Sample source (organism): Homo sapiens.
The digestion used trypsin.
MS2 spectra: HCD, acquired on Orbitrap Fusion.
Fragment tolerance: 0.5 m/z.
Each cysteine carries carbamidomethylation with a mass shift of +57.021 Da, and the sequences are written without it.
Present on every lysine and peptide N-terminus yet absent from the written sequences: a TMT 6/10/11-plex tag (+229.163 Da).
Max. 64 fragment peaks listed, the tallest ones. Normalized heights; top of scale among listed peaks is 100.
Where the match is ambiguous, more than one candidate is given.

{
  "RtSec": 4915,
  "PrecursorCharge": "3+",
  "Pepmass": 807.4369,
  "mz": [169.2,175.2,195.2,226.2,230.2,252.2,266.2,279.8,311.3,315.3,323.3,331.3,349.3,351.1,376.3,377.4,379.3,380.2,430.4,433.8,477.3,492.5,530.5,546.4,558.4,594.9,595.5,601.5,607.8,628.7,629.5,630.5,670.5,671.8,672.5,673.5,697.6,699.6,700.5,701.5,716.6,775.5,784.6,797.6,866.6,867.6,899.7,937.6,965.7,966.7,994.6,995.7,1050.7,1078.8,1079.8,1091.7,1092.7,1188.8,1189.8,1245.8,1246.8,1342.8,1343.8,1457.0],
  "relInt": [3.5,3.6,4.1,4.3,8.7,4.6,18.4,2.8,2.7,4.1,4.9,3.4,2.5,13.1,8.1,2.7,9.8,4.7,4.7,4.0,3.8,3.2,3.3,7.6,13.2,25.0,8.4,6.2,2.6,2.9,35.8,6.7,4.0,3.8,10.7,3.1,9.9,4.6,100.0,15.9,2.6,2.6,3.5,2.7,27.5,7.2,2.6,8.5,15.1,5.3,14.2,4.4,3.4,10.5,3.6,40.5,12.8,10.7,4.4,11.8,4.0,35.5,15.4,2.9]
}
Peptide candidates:
  TVQAAPPALPGPPGAPVNMYSR (99%)
Elemental formula: C106[13C]4H175N28[15N]O30S | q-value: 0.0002
Ions assigned:
m/z 175.2: y1
m/z 331.3: b1
m/z 351.1: b5++
m/z 430.4: b2
m/z 530.5: a3
m/z 546.4: y10++
m/z 558.4: b3
m/z 594.9: y11++
m/z 601.5: a4
m/z 629.5: b4
m/z 630.5: b4 isotope
m/z 670.5: y5
m/z 700.5: b5
m/z 701.5: b5 isotope
m/z 797.6: b6
m/z 866.6: y7
m/z 867.6: y7 isotope
m/z 937.6: y8
m/z 965.7: b8
m/z 966.7: b8 isotope
m/z 994.6: y9
m/z 995.7: y9 isotope
m/z 1050.7: a9
m/z 1078.8: b9
m/z 1079.8: b9 isotope
m/z 1091.7: y10
m/z 1092.7: y10 isotope
m/z 1188.8: y11
m/z 1189.8: y11 isotope
m/z 1245.8: y12
m/z 1246.8: y12 isotope
m/z 1342.8: y13
m/z 1343.8: y13 isotope